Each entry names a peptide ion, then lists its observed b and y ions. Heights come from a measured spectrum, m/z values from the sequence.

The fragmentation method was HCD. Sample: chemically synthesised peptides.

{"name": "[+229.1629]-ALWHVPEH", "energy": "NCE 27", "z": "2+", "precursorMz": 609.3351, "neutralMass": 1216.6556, "mz_values": [156.077,285.119,369.218,382.172,414.291,418.753,467.279,481.241,531.800,737.430,836.498,1062.593], "intensity_values": [30,4,9,100,5,10,2,8,18,30,76,9], "annotation": ["y1","y2","b4++","y3","b2","b5++","b6++","y4","b7++","b4","b5","b7"]}

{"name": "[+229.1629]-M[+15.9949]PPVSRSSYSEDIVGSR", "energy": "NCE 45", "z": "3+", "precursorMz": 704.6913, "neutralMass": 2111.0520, "mz_values": [175.119,262.151,319.172,377.206,418.241,474.258,531.325,646.352,669.340,670.380,678.331,721.847,771.381,775.394,791.374,819.908,847.917,862.427,868.434,1025.490,1112.522,1199.554], "intensity_values": [78,8,22,32,18,1,100,23,2,2,6,2,2,14,5,9,3,29,25,16,18,32], "annotation": ["y1","y2","y3","b1","y4","b2","y5","y6","b10++","b4","y12++","y13++","y14++","y7","b12++","y15++","b13++","y8","y16++","y9","y10","y11"]}

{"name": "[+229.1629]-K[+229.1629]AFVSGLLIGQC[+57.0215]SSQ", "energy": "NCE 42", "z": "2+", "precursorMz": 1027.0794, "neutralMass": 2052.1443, "mz_values": [147.076,234.108,321.140,481.171,581.373,587.428,637.915,658.465,694.458,805.534,904.602,991.634,1048.656,1161.740,1274.824,1387.908], "intensity_values": [20,22,3,4,100,43,33,25,3,33,20,13,36,29,12,1], "annotation": ["y1","y2","y3","y4","b7++","b1","b8++","b2","b9++","b3","b4","b5","b6","b7","b8","b9"]}

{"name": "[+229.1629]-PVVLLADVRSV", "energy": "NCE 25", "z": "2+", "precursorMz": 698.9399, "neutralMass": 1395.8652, "mz_values": [205.118,361.219,426.291,460.288,525.360,575.315,596.884,638.444,640.400,646.352,751.528,759.436,822.565,872.520,937.592,971.588], "intensity_values": [1,2,5,100,7,2,9,5,4,3,5,3,2,2,61,3], "annotation": ["y2","y3","b2","y4","b3","y5","b9++","b4","b10++","y6","b5","y7","b6","y8","b7","y9"]}